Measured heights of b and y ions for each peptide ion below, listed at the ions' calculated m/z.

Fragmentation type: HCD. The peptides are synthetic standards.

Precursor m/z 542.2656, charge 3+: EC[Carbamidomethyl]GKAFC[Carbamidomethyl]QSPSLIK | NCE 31
m/z 147.113: 25 <y1>
m/z 260.197: 20 <y2>
m/z 279.186: 21 <y5 2+>
m/z 290.081: 6 <b2>
m/z 322.703: 6 <y6 2+>
m/z 373.281: 6 <y3>
m/z 427.170: 3 <b7 2+>
m/z 460.313: 11 <y4>
m/z 466.747: 6 <y8 2+>
m/z 557.366: 100 <y5>
m/z 639.847: 5 <y11 2+>
m/z 644.398: 70 <y6>
m/z 668.358: 47 <y12 2+>
m/z 693.302: 6 <b6>
m/z 748.373: 14 <y13 2+>
m/z 772.456: 25 <y7>
m/z 853.333: 3 <b7>
m/z 932.487: 14 <y8>
m/z 1079.555: 6 <y9>
m/z 1150.593: 8 <y10>

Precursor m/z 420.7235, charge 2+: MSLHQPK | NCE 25
m/z 147.113: 56 <y1>
m/z 219.080: 35 <b2>
m/z 244.166: 41 <y2>
m/z 255.145: 4 <y4 2+>
m/z 311.687: 45 <y5 2+>
m/z 347.671: 3 <b6 2+>
m/z 355.203: 88 <y6 2+>
m/z 372.224: 17 <y3>
m/z 469.223: 20 <b4>
m/z 509.283: 45 <y4>
m/z 597.281: 39 <b5>
m/z 622.367: 45 <y5>
m/z 694.334: 14 <b6>
m/z 709.399: 100 <y6>

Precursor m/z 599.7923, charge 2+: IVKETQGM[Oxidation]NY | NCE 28
m/z 182.081: 30 <y1>
m/z 213.160: 80 <b2>
m/z 296.124: 65 <y2>
m/z 341.255: 8 <b3>
m/z 378.716: 4 <b7 2+>
m/z 443.159: 9 <y3>
m/z 452.234: 8 <b8 2+>
m/z 470.297: 19 <b4>
m/z 500.181: 19 <y4>
m/z 509.255: 9 <b9 2+>
m/z 543.250: 2 <y9 2+>
m/z 571.345: 18 <b5>
m/z 628.240: 10 <y5>
m/z 699.404: 34 <b6>
m/z 729.287: 8 <y6>
m/z 756.425: 12 <b7>
m/z 858.330: 6 <y7>
m/z 903.460: 21 <b8>
m/z 986.425: 100 <y8>
m/z 1017.503: 15 <b9>
m/z 1085.493: 22 <y9>

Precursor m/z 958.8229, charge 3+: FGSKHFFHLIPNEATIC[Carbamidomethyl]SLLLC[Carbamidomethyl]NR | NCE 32
m/z 175.119: 12 <y1>
m/z 449.193: 20 <y3>
m/z 494.743: 31 <b8 2+>
m/z 551.285: 53 <b9 2+>
m/z 562.277: 22 <y4>
m/z 607.827: 16 <b10 2+>
m/z 675.361: 33 <y5>
m/z 788.445: 21 <y6>
m/z 813.415: 12 <b14 2+>
m/z 830.911: 9 <y14 2+>
m/z 851.420: 11 <b7>
m/z 863.939: 12 <b15 2+>
m/z 875.477: 42 <y7>
m/z 988.479: 21 <b8>
m/z 1035.507: 100 <y8>
m/z 1101.563: 36 <b9>
m/z 1148.591: 37 <y9>
m/z 1214.647: 90 <b10>
m/z 1249.639: 46 <y10>
m/z 1320.676: 16 <y11>
m/z 1563.762: 10 <y13>
m/z 1660.815: 48 <y14>